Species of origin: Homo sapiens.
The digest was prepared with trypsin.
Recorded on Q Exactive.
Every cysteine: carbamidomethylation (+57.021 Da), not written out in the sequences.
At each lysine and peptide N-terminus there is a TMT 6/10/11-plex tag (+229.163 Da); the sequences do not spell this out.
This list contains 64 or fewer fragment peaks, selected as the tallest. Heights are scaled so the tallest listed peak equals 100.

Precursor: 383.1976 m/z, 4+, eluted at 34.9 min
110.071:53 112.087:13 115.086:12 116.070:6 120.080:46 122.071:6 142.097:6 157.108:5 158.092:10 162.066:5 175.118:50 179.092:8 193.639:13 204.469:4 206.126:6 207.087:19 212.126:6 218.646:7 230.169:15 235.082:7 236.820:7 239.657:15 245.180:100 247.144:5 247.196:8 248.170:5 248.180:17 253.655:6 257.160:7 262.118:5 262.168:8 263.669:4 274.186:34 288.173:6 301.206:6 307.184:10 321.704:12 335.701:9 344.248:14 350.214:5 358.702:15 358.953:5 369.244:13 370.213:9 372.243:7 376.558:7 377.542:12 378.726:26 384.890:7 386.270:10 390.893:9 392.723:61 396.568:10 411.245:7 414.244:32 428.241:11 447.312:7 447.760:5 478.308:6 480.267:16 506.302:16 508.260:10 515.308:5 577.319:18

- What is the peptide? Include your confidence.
  RHFNAPS(ph)HVR, probability 99%

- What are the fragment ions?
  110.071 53 imm(H)
112.087 13 imm(R-17)
115.086 12 ?
116.070 6 ?
120.080 46 imm(F)
122.071 6 ?
142.097 6 ?
157.108 5 y1-18
158.092 10 y1-17
162.066 5 ?
175.118 50 y1
179.092 8 ?
193.639 13 b1(2+)
204.469 4 ?
206.126 6 y3(2+)
207.087 19 ?
212.126 6 ?
218.646 7 ?
230.169 15 tag ion
235.082 7 ?
236.820 7 ?
239.657 15 ?
245.180 100 ?
247.144 5 ?
247.196 8 ?
248.170 5 ?
248.180 17 ?
253.655 6 b2-17(2+)
257.160 7 y2-17
262.118 5 int. FN
262.168 8 b2(2+)
263.669 4 ?
274.186 34 y2
288.173 6 ?
301.206 6 ?
307.184 10 ?
321.704 12 ?
335.701 9 b3(2+)
344.248 14 ?
350.214 5 ?
358.702 15 prec-98(4+)
358.953 5 prec-98(4+) M+1
369.244 13 ?
370.213 9 ?
372.243 7 ?
376.558 7 ?
377.542 12 ?
378.726 26 ?
384.890 7 ?
386.270 10 b1
390.893 9 ?
392.723 61 b4(2+)
396.568 10 ?
411.245 7 y3
414.244 32 ?
428.241 11 b5(2+)
447.312 7 ?
447.760 5 ?
478.308 6 ?
480.267 16 y4-98
506.302 16 b2-17
508.260 10 ?
515.308 5 ?
577.319 18 y5-98

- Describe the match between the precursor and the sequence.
  theoretical_mz=383.1977; error=-0.2 ppm.

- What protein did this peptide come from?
  Ribosomal protein uL24-like (RPL26L1, Q9UNX3), residues 17 to 26.

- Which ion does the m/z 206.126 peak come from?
  For m/z 206.126, the assignment is y3(2+): the last 3 residues (HVR), charge 2+.

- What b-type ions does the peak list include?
  b1, b2, b3, b4 and b5.